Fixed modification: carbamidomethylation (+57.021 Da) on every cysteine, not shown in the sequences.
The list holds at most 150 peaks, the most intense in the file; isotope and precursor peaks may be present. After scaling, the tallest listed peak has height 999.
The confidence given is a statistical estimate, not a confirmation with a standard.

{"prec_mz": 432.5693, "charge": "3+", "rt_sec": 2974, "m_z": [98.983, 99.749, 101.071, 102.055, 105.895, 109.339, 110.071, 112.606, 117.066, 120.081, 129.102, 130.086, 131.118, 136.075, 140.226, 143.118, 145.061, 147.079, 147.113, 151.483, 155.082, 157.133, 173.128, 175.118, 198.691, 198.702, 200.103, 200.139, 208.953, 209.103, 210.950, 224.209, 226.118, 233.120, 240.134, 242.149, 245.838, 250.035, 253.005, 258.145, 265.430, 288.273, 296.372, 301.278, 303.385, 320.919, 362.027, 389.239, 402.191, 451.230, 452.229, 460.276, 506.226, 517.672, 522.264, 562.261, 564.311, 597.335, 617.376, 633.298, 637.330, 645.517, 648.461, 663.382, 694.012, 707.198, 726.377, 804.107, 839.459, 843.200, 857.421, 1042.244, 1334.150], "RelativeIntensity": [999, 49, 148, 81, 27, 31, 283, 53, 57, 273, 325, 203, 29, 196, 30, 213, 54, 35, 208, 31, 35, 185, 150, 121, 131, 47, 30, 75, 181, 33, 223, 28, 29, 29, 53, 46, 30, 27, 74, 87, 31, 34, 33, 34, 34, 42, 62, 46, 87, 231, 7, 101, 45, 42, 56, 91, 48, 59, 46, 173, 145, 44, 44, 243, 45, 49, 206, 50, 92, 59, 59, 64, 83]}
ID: SGLQAIEHAIEK - firm
Mods: none
Chemical formula: C56H94N16O19
Calculated monoisotopic mass: 1294.6881 Da
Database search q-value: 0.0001
From protein: Glutamine synthetase (G4V9E4)
Protein positions: 268-279
Species: Schistosoma mansoni
Fragment assignments: y1-H2O 129.102; immonium H 110.071; y1 147.113; y6 726.377; y1-NH3 130.086; immonium Q 101.071; y4 460.276; y7 839.459; b3 258.145; immonium E 102.055; y5 597.335; a2 117.066; b2 145.061; b3-H2O 240.134; y3 389.239

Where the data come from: Material from Schistosoma mansoni was analysed. Recorded for this sample: material: esophageal fragment of adult worm; time: adult, 45 days after mouse infection. Peptides were generated by digestion with trypsin. Data acquired on Q Exactive HF.